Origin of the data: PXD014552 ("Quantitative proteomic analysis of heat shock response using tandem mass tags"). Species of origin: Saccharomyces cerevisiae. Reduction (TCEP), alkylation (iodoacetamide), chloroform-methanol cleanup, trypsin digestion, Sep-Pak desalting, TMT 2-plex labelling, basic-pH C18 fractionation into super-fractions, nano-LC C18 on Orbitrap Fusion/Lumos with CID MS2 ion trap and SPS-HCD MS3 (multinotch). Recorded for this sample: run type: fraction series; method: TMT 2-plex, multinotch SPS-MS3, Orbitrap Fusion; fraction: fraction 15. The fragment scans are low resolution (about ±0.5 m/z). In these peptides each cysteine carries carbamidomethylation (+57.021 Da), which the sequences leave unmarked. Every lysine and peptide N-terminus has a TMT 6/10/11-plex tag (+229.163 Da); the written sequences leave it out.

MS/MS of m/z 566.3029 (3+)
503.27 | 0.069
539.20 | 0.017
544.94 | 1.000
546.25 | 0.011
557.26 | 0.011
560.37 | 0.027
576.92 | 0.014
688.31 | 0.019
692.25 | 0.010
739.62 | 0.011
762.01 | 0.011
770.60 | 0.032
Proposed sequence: unassigned
Measured neutral mass: 1695.887 Da